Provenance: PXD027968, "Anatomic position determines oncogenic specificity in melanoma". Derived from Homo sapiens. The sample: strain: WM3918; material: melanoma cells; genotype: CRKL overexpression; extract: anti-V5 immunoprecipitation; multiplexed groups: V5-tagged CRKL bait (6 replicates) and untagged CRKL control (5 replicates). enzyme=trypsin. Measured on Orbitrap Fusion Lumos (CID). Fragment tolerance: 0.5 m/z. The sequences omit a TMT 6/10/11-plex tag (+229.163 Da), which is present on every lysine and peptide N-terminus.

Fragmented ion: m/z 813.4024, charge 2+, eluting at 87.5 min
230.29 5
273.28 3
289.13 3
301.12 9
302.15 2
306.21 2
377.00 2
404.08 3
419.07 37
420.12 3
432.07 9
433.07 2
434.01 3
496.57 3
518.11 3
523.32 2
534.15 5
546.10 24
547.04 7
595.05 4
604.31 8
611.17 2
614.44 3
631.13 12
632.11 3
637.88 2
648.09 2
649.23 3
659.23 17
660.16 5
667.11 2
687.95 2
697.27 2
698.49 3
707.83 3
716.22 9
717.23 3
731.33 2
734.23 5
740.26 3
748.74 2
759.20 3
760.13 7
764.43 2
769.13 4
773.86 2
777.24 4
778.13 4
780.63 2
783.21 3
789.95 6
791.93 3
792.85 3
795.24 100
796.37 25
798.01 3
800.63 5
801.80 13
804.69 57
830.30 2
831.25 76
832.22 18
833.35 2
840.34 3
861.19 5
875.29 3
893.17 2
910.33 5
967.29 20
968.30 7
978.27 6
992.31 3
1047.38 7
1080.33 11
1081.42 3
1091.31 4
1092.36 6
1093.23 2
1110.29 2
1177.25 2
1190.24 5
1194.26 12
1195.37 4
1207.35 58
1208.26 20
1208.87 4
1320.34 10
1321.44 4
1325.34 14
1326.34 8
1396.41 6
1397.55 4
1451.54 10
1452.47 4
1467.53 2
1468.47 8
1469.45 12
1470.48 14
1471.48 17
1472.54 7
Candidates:
* AMNLGDFNDIMR - secure
Chemical formula: C66[13C]4H113N18[15N]O21S2
Calculated monoisotopic mass: 1624.7904 Da
Mass error: -0.1 ppm
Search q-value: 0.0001
Protein's organism: Homo sapiens
Observed mass: 1624.790 Da
Residues whose order the peaks leave open: none
Peak labels:
b1: 301.12
a2: 404.08
y3: 419.07
y3 iso1: 420.12
b2: 432.07
b2 iso1: 433.07
a3: 518.11
y4: 534.15
b3: 546.10
b3 iso1: 547.04
y5-NH3 or a4: 631.13
y5: 648.09
b4: 659.23
b4 iso1: 660.16
b5: 716.22
b5 iso1: 717.23
y6-H2O: 777.24
y6: 795.24
y6 iso1: 796.37
p-H2O^2+: 804.69
b6: 831.25
b6 iso1: 832.22
y7-NH3: 893.17
y7: 910.33
y8: 967.29
y8 iso1: 968.30
b7: 978.27
y9: 1080.33
y9 iso1: 1081.42
b8: 1092.36
b8 iso1: 1093.23
y10: 1194.26
y10 iso1: 1195.37
b9: 1207.35
b9 iso1: 1208.26
b10: 1320.34
b10 iso1: 1321.44
y11: 1325.34
y11 iso1: 1326.34
b11: 1451.54
b11 iso1: 1452.47